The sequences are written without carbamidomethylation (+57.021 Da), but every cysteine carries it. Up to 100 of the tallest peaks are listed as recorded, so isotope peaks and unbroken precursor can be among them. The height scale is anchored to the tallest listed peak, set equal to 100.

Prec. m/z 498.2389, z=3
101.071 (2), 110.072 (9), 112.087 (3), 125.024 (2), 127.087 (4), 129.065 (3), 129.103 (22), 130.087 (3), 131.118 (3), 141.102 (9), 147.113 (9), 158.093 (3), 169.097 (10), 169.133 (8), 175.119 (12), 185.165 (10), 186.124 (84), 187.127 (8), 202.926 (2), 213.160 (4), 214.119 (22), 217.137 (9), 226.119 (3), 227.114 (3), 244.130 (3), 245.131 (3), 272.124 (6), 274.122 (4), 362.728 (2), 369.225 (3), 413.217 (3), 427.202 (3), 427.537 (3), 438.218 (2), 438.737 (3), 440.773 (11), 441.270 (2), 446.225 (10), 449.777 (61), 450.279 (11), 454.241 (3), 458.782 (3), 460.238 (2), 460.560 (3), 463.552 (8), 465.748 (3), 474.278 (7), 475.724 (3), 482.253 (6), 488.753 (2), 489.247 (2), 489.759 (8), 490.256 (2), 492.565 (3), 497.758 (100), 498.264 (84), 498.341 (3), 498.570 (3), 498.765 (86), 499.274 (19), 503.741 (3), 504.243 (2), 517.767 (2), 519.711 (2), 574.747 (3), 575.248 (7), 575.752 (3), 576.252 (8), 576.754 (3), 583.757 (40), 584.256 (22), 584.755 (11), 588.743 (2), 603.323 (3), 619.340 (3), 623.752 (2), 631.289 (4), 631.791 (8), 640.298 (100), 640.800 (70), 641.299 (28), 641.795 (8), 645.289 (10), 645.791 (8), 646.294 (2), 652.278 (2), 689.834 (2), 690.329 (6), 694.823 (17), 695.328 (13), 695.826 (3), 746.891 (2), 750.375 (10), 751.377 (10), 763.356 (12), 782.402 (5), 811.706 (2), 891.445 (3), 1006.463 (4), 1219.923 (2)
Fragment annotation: 147.113 y1 | 474.278 y5 | 603.323 y6 | 763.356 y7 | 891.445 y8 | 446.225 y8^2 | 1006.463 y9 | 503.741 y9^2 | 583.757 y10^2 | 640.298 y11^2 | 427.202 y11^3 | 689.834 y12^2 | 214.119 b2 | 645.289 b11^2 | 129.103 y1-H2O | 130.087 y1-NH3 | 244.130 y3-NH3 | 574.747 y10-H2O^2 | 575.248 y10-NH3^2 | 631.289 y11-H2O^2 | 631.791 y11-NH3^2 | 186.124 a2 | 492.565 parent-NH3^3 | 185.165 int(VI-CO) | 213.160 int(VI) | 274.122 int(IC) | 112.087 imm. R-NH3 | 187.127 a2 iso1 | 427.537 y11^3 iso1 | 504.243 y9^2 iso1 | 575.752 y10-NH3^2 iso1 | 584.256 y10^2 iso1 | 584.755 y10^2 iso2 | 640.800 y11^2 iso1 | 641.299 y11^2 iso2 | 641.795 y11^2 iso3 | 645.791 b11^2 iso1 | 646.294 b11^2 iso2
Best hit: NVICDKCEGRGGK
Reliability: 0.99
PTMs: only the fixed ones; Formula: C58H101N21O21S2; Calculated mass: 1491.6922 Da; Share of listed intensity explained: 47%; Bond coverage: 10 of 12; Organism: Homo sapiens; Precursor neutral mass: 1491.695 Da; Order not fixed by the main ion series: G9-G11

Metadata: Source species: Homo sapiens. Sample details: strain: HEK293T; medium: DMEM with 10% fetal calf serum and 2 mM glutamine; method: Q Exactive, HCD, label-free. Digestion enzyme: trypsin. Fragmented by HCD.